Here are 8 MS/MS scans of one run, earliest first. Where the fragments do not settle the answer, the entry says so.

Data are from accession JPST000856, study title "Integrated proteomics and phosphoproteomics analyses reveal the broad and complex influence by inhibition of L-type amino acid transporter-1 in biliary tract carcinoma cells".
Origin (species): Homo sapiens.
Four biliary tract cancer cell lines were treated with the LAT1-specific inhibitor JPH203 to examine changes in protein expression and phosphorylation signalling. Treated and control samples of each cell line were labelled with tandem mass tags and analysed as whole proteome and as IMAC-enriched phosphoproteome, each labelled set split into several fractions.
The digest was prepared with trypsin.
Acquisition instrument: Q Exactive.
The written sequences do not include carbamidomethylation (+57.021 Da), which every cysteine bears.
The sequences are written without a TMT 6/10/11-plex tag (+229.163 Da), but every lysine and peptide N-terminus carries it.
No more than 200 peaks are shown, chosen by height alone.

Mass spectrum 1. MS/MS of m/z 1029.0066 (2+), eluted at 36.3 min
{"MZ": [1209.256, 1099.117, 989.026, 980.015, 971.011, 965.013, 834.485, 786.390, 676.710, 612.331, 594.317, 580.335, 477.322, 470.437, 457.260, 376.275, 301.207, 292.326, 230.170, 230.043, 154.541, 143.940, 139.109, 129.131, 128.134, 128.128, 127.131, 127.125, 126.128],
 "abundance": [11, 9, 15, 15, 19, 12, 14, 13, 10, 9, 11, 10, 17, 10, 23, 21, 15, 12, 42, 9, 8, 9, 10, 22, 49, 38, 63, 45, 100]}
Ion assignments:
126.128  reporter ion
127.125  reporter ion
127.131  reporter ion
128.128  reporter ion
128.134  reporter ion
129.131  reporter ion
230.170  whole tag
301.207  b1
376.275  y1
457.260  b3-18
477.322  y2
594.317  b4-18
612.331  b4
786.390  b6
834.485  y7
980.015  precursor-98^2
Peptide call: ASSHSSQT(ph)QGGGSVTK
ID confidence: weak, 60%
Close rivals: ASSHSS(ph)QTQGGGSVTK (very weak, 15%); ASSHS(ph)SQTQGGGSVTK (very weak, 5%)
Positional isomers that this scan does not fully resolve.
Protein match: Prelamin-A/C (LMNA, P02545)
Neutral mass: 2055.999 Da

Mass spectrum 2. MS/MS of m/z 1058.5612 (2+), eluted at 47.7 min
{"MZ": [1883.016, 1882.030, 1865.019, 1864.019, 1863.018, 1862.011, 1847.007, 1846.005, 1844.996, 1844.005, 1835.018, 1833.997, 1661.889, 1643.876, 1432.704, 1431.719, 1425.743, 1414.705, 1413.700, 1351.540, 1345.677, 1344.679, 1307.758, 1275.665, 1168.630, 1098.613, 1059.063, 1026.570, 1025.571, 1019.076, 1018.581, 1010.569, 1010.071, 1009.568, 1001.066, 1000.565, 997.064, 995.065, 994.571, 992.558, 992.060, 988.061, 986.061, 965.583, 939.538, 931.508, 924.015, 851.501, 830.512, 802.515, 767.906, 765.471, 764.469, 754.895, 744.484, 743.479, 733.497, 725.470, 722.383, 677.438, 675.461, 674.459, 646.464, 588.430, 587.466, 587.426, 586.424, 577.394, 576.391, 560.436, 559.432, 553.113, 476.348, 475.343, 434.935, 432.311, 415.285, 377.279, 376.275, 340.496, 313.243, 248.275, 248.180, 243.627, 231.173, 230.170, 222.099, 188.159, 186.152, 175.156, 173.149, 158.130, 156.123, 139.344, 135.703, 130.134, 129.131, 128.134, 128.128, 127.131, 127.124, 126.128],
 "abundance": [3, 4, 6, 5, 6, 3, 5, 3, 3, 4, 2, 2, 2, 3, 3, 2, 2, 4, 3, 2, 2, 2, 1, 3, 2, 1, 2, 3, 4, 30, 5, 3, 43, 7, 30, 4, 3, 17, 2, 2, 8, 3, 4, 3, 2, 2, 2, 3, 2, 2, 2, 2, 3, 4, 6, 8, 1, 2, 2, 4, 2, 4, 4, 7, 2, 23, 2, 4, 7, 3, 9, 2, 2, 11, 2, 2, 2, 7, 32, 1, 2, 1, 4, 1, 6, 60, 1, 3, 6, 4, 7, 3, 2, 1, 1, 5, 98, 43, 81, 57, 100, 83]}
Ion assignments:
126.128  reporter ion
127.124  reporter ion
127.131  reporter ion
128.128  reporter ion
128.134  reporter ion
129.131  reporter ion
130.134  reporter ion
230.170  whole tag
231.173  whole tag+i
376.275  y1
377.279  y1+i
475.343  y2
476.348  y2+i
559.432  a1
560.436  a1+i
576.391  y3
577.394  y3+i
587.426  b1
588.430  b1+i
646.464  a2
674.459  b2
675.461  b2+i
677.438  y4
743.479  b3-98
744.484  b3-98+i
764.469  y5
765.471  y5+i
830.512  b4-98
851.501  y6
1009.568  precursor-98^2
1025.571  y8
1026.570  y8+i
1275.665  y10
1344.679  y11-98
1345.677  y11-98+i
1431.719  y12-98
Peptide call: KSS(ph)SYSSSSTTVK
ID confidence: strong, 95%
Close rivals: none found
Mods: phosphorylation on S3
Explained intensity: 70%
Backbone bonds with an ion: 10 of 12
Protein match: Proteinase-activated receptor 2 (F2RL1, P55085)
Neutral mass: 2115.108 Da

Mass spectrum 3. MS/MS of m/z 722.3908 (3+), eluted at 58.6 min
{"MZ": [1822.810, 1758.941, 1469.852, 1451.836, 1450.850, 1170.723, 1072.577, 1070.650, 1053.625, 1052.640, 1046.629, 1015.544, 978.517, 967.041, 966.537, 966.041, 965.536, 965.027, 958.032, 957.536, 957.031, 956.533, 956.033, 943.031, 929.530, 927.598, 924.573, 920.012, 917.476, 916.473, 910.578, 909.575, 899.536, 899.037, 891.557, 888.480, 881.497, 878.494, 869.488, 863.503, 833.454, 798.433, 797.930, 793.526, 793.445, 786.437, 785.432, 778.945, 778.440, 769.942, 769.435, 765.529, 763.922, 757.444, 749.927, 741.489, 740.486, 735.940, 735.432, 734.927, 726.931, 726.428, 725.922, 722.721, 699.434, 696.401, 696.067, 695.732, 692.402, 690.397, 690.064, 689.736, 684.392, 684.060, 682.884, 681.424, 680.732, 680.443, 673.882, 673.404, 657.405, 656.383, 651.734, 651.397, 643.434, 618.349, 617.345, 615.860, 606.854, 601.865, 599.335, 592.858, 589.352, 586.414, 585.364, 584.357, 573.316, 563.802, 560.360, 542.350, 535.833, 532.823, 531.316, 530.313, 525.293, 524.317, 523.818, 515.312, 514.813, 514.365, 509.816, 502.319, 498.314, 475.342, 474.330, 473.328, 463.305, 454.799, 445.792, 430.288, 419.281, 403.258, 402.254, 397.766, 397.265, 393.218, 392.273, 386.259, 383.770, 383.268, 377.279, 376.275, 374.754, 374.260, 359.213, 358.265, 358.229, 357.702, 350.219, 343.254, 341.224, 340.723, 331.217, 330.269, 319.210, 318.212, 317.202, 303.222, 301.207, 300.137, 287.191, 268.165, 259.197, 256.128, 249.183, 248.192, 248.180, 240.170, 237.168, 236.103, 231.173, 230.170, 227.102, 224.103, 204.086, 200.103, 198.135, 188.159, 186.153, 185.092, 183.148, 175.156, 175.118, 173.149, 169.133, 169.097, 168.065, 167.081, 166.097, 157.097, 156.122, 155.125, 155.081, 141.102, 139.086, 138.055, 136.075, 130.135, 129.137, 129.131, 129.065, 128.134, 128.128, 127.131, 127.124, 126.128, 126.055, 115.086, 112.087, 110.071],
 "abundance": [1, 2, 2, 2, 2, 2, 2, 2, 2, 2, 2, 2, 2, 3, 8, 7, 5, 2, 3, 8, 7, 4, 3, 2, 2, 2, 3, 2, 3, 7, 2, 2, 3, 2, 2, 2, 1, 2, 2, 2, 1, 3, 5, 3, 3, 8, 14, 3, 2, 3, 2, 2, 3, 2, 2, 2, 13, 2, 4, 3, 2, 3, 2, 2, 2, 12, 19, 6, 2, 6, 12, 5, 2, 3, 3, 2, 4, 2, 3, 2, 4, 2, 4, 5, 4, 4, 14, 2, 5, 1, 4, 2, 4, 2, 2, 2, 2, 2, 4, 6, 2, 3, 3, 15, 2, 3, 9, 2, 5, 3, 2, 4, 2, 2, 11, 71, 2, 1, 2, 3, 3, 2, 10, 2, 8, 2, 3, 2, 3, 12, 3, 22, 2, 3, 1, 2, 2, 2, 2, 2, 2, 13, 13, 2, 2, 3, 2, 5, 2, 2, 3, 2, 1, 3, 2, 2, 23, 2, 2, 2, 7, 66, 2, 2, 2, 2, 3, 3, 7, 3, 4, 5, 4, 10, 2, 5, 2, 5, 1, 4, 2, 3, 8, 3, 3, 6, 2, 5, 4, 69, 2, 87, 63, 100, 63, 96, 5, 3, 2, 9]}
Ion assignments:
112.087  immonium R-17
126.128  reporter ion
127.124  reporter ion
127.131  reporter ion
128.128  reporter ion
128.134  reporter ion
129.131  reporter ion
129.137  reporter ion
130.135  reporter ion
230.170  whole tag
231.173  whole tag+i
237.168  y2^2
256.128  internal SPA
300.137  internal PAM
303.222  a1
331.217  b1
350.219  y4-17^2
358.265  y1-18
374.260  a2
376.275  y1
377.279  y1+i
402.254  b2
403.258  b2+i
454.799  y6-18^2
473.328  y2
474.330  y2+i
498.314  y7-98^2
502.319  a3
530.313  b3
531.316  b3+i
542.350  y3-18
560.360  y3
589.352  a4
599.335  b4-18
617.345  b4
618.349  b4+i
689.736  precursor-98^3
690.064  precursor-98^3+i
690.397  precursor-98^3+2i
699.434  y4-17
725.922  y12-98^2
726.428  y12-98^2+i
726.931  y12-98^2+2i
757.444  a6
769.435  y13-98^2
769.942  y13-98^2+i
785.432  b6
786.437  b6+i
797.930  b14-98^2
798.433  b14-98^2+i
888.480  a7
909.575  y6-17
910.578  y6-17+i
916.473  b7
917.476  b7+i
1015.544  b8
1052.640  y8-98
1450.850  y12-98
Peptide call: TAQSPAMVGS(ph)PIRSPK
ID confidence: strong, 85%
Close rivals: TAQSPAMVGSPIRS(ph)PK (very weak, 15%)
Positional isomers that this scan does not fully resolve.
Mods: phosphorylation on S10
Explained intensity: 64%
Backbone bonds with an ion: 10 of 15
Protein match: Transcription initiation factor TFIID subunit 3 (TAF3, Q5VWG9)
Neutral mass: 2164.151 Da

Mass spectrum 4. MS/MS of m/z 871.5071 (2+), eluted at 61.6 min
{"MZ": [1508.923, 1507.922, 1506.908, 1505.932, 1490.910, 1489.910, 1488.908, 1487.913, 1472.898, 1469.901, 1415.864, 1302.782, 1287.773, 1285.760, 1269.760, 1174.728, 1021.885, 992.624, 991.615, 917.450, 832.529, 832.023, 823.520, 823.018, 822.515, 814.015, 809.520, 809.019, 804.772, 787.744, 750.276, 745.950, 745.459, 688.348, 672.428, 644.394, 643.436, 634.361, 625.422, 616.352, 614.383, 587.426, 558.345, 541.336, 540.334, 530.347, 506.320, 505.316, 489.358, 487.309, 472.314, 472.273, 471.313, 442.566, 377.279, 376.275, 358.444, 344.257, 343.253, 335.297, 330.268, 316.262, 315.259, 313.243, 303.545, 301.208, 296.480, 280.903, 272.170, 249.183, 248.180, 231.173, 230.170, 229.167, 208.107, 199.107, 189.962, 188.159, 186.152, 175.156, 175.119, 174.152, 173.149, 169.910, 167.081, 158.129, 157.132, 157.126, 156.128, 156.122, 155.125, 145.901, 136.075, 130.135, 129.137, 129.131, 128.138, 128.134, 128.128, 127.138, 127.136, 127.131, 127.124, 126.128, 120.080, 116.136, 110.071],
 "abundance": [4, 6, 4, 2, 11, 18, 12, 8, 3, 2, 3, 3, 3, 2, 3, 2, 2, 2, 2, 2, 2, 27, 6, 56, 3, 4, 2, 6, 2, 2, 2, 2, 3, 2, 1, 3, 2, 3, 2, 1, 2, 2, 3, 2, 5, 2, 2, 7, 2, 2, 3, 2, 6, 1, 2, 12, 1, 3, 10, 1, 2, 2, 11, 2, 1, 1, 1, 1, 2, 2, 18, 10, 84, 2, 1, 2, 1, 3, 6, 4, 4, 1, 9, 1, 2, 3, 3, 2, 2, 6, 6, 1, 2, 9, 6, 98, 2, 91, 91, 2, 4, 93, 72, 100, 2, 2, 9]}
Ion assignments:
126.128  reporter ion
127.124  reporter ion
127.131  reporter ion
127.136  reporter ion
127.138  reporter ion
128.128  reporter ion
128.134  reporter ion
128.138  reporter ion
129.131  reporter ion
129.137  reporter ion
130.135  reporter ion
230.170  whole tag
231.173  whole tag+i
315.259  a1
316.262  a1+i
343.253  b1
344.257  b1+i
376.275  y1
377.279  y1+i
471.313  b2
472.314  b2+i
487.309  y2-18
505.316  y2
506.320  y2+i
540.334  b3-98
541.336  b3-98+i
616.352  y3-18
634.361  y3
822.515  precursor-98^2
991.615  y4
Peptide call: IQS(ph)IKEEK
ID confidence: strong, 85%
Close rivals: LQS(ph)IKEEK (very weak, 5%)
I/L variants: identical fragment masses.
Mods: phosphorylation on S3
Explained intensity: 69%
Backbone bonds with an ion: 6 of 7
Neutral mass: 1741.000 Da

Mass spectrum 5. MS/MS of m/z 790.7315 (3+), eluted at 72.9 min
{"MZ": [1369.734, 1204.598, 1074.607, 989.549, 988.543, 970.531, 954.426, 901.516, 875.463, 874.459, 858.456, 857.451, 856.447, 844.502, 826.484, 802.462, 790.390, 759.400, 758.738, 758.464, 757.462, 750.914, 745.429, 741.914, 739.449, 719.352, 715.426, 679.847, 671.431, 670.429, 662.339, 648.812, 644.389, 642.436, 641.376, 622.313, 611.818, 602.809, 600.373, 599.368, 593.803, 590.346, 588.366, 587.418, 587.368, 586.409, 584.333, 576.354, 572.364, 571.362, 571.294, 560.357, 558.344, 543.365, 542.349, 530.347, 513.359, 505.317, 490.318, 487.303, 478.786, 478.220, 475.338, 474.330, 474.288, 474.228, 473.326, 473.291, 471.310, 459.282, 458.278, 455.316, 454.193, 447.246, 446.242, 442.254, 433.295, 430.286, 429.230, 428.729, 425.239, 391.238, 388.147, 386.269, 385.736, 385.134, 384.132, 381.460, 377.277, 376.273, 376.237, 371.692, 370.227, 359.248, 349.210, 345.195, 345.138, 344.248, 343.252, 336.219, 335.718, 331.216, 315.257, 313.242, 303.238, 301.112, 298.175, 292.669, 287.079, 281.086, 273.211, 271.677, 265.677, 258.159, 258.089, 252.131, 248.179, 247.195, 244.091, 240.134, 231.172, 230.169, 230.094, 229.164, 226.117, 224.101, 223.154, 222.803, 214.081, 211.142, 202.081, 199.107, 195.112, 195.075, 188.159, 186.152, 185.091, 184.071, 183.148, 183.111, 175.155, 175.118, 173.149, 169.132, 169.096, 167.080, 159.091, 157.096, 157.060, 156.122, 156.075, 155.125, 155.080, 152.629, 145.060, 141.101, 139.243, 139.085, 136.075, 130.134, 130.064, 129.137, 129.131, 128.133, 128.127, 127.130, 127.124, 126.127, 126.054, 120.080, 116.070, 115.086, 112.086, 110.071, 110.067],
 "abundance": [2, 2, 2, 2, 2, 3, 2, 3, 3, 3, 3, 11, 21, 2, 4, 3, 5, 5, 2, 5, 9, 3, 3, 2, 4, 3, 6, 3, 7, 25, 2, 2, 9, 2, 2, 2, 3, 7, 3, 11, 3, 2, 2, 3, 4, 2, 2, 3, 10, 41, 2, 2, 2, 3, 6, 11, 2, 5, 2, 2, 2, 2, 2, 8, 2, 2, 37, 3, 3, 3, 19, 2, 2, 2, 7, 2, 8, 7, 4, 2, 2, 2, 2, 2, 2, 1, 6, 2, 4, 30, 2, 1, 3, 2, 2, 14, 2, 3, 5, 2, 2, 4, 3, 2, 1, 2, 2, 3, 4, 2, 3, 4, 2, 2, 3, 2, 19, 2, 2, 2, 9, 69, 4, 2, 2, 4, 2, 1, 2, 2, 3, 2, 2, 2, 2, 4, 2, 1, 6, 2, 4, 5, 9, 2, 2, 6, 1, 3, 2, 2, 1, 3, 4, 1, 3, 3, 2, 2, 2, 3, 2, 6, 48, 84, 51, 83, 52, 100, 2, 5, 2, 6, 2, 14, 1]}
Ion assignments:
126.127  reporter ion
127.124  reporter ion
127.130  reporter ion
128.127  reporter ion
128.133  reporter ion
129.131  reporter ion
129.137  reporter ion
130.134  reporter ion
145.060  internal SG
183.148  internal LP-28
184.071  internal SN-18
202.081  internal SN
211.142  internal LP
230.094  internal PC-28
230.169  whole tag
231.172  whole tag+i
258.089  internal PC
271.677  y3-98^2
298.175  internal SLP
345.195  b1
359.248  y1-17
376.273  y1
377.277  y1+i
428.729  y6-98^2
430.286  a2
455.316  y2-18
458.278  b2
459.282  b2+i
473.326  y2
474.330  y2+i
475.338  y2+2i
542.349  y3-98
543.365  a3
571.362  b3
572.364  b3+i
599.368  y4-98
600.373  y4-98+i
622.313  y3-18
642.436  a4
670.429  b4
671.431  b4+i
739.449  b5-18
757.462  b5
758.464  b5+i
759.400  y5-98
826.484  b6-18
856.447  y6-98
857.451  y6-98+i
858.456  y6-98+2i
901.516  b7
954.426  y6
970.531  b8-18
988.543  b8
989.549  b8+i
Peptide call: DLLVSSGSNNSLPCGS(ph)PK
ID confidence: very strong, 99%
Close rivals: none found
Mods: phosphorylation on S16
Explained intensity: 70%
Backbone bonds with an ion: 10 of 17
Protein match: Protein PRR14L (PRR14L, Q5THK1)
Neutral mass: 2369.173 Da

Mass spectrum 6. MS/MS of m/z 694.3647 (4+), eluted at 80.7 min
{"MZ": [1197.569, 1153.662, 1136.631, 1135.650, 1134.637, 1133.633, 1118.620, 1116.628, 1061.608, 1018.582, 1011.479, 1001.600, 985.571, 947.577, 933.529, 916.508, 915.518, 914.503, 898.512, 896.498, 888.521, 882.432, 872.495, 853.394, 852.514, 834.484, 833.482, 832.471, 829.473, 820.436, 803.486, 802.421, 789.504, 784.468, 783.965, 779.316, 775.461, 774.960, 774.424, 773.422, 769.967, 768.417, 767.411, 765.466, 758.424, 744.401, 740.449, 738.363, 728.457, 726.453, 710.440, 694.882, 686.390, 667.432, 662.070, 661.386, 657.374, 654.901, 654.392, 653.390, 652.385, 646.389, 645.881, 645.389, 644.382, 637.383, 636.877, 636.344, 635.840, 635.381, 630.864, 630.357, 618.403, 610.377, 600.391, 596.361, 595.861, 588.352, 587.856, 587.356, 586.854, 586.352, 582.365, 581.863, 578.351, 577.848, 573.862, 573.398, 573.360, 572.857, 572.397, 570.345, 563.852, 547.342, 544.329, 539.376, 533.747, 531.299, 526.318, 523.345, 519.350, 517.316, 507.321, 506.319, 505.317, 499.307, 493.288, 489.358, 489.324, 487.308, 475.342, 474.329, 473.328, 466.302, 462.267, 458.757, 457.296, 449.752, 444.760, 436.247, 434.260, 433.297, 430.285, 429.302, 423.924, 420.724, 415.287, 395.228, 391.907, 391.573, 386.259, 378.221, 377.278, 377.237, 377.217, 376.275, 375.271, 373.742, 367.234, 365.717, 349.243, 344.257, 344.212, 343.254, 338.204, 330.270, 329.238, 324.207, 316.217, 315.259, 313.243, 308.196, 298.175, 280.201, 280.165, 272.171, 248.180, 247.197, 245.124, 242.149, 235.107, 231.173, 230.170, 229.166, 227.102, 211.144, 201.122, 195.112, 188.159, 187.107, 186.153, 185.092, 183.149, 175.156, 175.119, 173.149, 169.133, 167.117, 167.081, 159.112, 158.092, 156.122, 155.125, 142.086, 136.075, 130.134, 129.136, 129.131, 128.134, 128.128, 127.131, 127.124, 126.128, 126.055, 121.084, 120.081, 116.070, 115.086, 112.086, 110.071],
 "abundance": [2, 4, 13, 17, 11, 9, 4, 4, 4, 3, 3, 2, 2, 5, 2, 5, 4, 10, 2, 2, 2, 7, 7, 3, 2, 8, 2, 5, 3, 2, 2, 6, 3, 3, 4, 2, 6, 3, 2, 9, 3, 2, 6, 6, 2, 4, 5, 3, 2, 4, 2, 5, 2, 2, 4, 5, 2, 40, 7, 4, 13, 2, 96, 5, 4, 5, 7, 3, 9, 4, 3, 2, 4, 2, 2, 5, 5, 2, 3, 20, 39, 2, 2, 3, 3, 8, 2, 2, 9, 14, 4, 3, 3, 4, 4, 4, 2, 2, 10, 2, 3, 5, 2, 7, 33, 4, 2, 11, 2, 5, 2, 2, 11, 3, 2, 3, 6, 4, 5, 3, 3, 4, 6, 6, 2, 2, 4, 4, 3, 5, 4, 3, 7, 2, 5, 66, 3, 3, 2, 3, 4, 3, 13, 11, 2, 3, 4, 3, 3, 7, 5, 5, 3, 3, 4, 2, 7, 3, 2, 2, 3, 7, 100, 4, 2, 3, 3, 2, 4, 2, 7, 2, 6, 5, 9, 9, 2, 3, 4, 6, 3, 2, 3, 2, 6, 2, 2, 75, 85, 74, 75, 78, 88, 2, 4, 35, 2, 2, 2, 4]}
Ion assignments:
120.081  immonium F
121.084  immonium F+i
126.128  reporter ion
127.124  reporter ion
127.131  reporter ion
128.128  reporter ion
128.134  reporter ion
129.131  reporter ion
129.136  reporter ion
130.134  reporter ion
230.170  whole tag
231.173  whole tag+i
280.165  internal PLS-18
298.175  internal PLS
308.196  internal PPL
315.259  a1
343.254  b1
344.257  b1+i
376.275  y1
377.278  y1+i
395.228  internal PPLS
430.285  b2
487.308  y2-18
489.324  a3
499.307  b3-18
505.317  y2
506.319  y2+i
507.321  y2+2i
517.316  b3
570.345  b4-18
586.854  b8-98^2
587.356  b8-98^2+i
587.856  b8-98^2+2i
588.352  b8-98^2+3i
635.381  b9-98^2
635.840  b8^2
636.344  b8^2+i
652.385  y3
653.390  y3+i
657.374  b5-98
740.449  b11-98^2
758.424  b6-98
767.411  y4
768.417  y4+i
783.965  b12-98^2
784.468  b12-98^2+i
882.432  y5
1011.479  y6
Peptide call: LSSAS(ph)TGKPPLSVEDDFEK
ID confidence: weak, 60%
Close rivals: LSSAST(ph)GKPPLSVEDDFEK (very weak, 30%)
Positional isomers that this scan does not fully resolve.
Neutral mass: 2773.430 Da

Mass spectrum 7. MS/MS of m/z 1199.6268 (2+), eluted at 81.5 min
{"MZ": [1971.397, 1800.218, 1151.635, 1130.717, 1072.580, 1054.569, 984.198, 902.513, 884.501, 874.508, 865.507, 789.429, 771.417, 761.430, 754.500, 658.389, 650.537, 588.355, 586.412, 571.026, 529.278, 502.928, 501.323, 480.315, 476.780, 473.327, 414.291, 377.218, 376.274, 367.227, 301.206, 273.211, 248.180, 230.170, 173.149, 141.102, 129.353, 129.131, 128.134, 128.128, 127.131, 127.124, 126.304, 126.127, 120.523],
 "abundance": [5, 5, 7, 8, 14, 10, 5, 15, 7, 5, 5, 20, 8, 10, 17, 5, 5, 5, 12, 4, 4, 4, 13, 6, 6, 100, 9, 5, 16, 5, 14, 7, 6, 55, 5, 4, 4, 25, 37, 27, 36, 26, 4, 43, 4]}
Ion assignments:
126.127  reporter ion
127.124  reporter ion
127.131  reporter ion
128.128  reporter ion
128.134  reporter ion
129.131  reporter ion
230.170  whole tag
273.211  a1
301.206  b1
376.274  y1
414.291  b2
473.327  y2
501.323  b3
586.412  y3
588.355  b4
754.500  y5
761.430  a7
771.417  b7-18
789.429  b7
884.501  b8-18
902.513  b8
1072.580  b10-98
1130.717  y9-98
Peptide call: ALSSGGSITS(ph)PPLS(ph)PALPK
ID confidence: strong, 85%
Close rivals: ALSSGGSIT(ph)SPPLS(ph)PALPK (very weak, 10%)
Positional isomers that this scan does not fully resolve.
Mods: phosphorylation on S10 and phosphorylation on S14
Explained intensity: 82%
Backbone bonds with an ion: 10 of 18
Protein match: GRB10-interacting GYF protein 2 (GIGYF2, Q6Y7W6)
Neutral mass: 2397.239 Da

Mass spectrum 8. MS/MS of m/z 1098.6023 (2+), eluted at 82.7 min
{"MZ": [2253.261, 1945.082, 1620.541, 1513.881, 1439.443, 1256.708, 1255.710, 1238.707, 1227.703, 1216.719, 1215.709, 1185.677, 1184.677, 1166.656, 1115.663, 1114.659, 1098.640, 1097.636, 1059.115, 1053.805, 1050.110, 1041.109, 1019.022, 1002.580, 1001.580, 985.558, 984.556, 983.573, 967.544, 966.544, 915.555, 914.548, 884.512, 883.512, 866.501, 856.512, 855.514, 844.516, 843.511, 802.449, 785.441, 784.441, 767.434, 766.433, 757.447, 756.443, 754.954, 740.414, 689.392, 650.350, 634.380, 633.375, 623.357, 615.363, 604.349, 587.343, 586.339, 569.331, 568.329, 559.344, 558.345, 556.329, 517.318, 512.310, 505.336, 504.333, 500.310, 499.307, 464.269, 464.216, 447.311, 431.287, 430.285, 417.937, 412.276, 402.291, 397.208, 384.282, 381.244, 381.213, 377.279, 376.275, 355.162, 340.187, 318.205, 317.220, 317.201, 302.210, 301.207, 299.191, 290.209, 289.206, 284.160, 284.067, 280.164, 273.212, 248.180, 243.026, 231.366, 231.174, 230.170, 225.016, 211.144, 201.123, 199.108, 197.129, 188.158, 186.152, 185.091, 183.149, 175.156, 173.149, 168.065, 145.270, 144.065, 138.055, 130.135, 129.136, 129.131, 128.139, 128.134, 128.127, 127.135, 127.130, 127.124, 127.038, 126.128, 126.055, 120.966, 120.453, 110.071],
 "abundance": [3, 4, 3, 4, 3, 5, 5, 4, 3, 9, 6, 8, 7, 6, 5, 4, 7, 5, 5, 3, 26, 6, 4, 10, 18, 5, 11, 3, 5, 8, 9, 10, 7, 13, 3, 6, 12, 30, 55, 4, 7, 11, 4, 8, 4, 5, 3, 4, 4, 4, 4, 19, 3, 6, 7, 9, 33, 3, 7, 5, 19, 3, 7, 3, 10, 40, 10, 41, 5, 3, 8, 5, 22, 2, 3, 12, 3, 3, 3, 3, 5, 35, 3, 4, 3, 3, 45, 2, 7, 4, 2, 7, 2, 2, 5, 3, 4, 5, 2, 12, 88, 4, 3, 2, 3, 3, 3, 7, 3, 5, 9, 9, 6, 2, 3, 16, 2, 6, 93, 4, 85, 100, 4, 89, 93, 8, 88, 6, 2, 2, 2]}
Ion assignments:
126.128  reporter ion
127.124  reporter ion
127.130  reporter ion
127.135  reporter ion
128.127  reporter ion
128.134  reporter ion
128.139  reporter ion
129.131  reporter ion
129.136  reporter ion
130.135  reporter ion
183.149  internal PL-28
185.091  internal SP
201.123  internal LS
211.144  internal PL
230.170  whole tag
231.174  whole tag+i
289.206  a1
290.209  a1+i
317.201  b1
318.205  b1+i
340.187  internal PLE
376.275  y1
377.279  y1+i
397.208  internal PLEG
402.291  a2
412.276  b2-18
430.285  b2
431.287  b2+i
447.311  y2
499.307  b3-18
500.310  b3-18+i
504.333  y3
505.336  y3+i
517.318  b3
586.339  b4-18
587.343  b4-18+i
604.349  b4
615.363  y4-18
633.375  y4
634.380  y4+i
784.441  b6-98
785.441  b6-98+i
843.511  y6
844.516  y6+i
883.512  b7-98
884.512  b7-98+i
914.548  y7
915.555  y7+i
983.573  y8-18
984.556  b8-98
985.558  b8-98+i
1001.580  y8
1002.580  y8+i
1114.659  y9
1184.677  b10-98
1185.677  b10-98+i
1215.709  y10
1216.719  y10+i
1255.710  b11-98
1256.708  b11-98+i
Peptide call: SLSSPT(ph)VTLSAPLEGAK
ID confidence: moderate, 65%
Close rivals: SLSSPTVT(ph)LSAPLEGAK (very weak, 25%); SLSS(ph)PTVTLSAPLEGAK (very weak, 10%)
Positional isomers that this scan does not fully resolve.
Protein match: E3 ubiquitin-protein ligase NEDD4-like (NEDD4L, Q96PU5)
Neutral mass: 2195.190 Da